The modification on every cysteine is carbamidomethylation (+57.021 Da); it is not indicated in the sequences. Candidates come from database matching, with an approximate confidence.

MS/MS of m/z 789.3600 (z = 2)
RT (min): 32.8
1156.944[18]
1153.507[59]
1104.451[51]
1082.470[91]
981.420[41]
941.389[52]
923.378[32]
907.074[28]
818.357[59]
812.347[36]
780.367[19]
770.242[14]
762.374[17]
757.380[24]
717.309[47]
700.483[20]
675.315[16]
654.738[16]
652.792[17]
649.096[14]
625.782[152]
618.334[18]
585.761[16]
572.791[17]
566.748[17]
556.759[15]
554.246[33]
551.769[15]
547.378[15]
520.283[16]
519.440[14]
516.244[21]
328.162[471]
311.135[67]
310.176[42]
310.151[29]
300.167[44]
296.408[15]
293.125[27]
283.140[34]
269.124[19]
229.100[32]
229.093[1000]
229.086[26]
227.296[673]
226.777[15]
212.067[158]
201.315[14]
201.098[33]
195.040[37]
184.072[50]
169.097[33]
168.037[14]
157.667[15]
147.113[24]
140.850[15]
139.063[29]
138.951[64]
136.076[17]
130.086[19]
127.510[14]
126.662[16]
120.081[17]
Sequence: NNVPATYTYDEYK (0.99)
Modified residues: none
Calculated mass: 1576.7046 Da
Precursor mass error: +0.6 ppm
Intensity explained: 60%
Source protein: Collagen alpha-2(VIII) chain (COL8A2, P25067)
Observed mass: 1576.705 Da
Ions assigned: 229.093 is b2, 328.162 is b3, 212.067 is b2-NH3, 625.782 is y10(2+), 1082.470 is y8, 311.135 is b3-NH3, 1153.507 is y9, 818.357 is y6, 717.309 is y5, 300.167 is a3, 310.176 is y2, 981.420 is y7, 201.098 is a2, 554.246 is y4, 169.097 is PA internal, 310.151 is b3-H2O, 147.113 is y1, 130.086 is y1-NH3, 136.076 is imm. Y, 675.315 is y11(2+)

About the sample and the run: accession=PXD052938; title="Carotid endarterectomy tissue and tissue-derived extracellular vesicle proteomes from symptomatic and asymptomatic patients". The sample derives from Homo sapiens. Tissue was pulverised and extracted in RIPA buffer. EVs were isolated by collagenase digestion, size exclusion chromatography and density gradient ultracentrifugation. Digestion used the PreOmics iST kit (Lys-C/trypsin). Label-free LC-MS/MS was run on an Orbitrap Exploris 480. Proteins were proteolysed with trypsin. Peptides were fragmented with HCD and the spectra were recorded on Orbitrap Exploris 480.